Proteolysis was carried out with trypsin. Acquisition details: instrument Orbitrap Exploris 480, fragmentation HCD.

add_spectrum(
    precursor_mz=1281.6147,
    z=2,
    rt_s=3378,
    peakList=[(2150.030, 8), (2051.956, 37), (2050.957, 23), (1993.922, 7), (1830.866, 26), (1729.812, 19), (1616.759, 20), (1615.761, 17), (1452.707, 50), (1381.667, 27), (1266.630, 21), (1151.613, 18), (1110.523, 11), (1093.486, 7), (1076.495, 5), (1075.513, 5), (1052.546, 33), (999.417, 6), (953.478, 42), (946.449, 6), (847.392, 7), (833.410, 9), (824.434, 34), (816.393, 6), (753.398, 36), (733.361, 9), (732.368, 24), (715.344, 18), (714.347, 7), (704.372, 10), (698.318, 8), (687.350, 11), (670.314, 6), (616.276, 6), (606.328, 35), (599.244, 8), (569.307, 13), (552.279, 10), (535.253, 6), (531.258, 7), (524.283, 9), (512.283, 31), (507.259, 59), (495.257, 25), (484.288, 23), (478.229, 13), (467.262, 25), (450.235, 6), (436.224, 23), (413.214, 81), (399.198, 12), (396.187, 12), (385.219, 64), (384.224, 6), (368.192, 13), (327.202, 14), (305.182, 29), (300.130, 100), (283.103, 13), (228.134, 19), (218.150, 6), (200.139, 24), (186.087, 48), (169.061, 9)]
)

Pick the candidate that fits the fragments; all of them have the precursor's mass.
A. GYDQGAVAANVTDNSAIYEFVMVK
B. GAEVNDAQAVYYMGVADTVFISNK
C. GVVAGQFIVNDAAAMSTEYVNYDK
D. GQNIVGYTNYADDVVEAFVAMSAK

D, sequence GQNIVGYTNYADDVVEAFVAMSAK.

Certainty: 0.99
Identified fragments: 218.150: y2, 305.182: y3, 436.224: y4, 507.259: y5, 606.328: y6, 753.398: y7, 824.434: y8, 953.478: y9, 1052.546: y10, 1151.613: y11, 1266.630: y12, 1381.667: y13, 1452.707: y14, 1615.761: y15, 1729.812: y16, 1830.866: y17, 1993.922: y18, 2050.957: y19, 2150.030: y20, 1075.513: y20^2, 186.087: b2, 300.130: b3, 413.214: b4, 512.283: b5, 569.307: b6, 732.368: b7, 833.410: b8, 1110.523: b10, 200.139: y2-18, 169.061: b2-17, 283.103: b3-17, 396.187: b4-17, 495.257: b5-17, 552.279: b6-17, 715.344: b7-17, 816.393: b8-17, 1093.486: b10-17, 385.219: a4, 484.288: a5, 704.372: a7, 228.134: NI internal, 327.202: NIV internal, 384.224: NIVG internal, 1616.759: y15+i, 2051.956: y19+i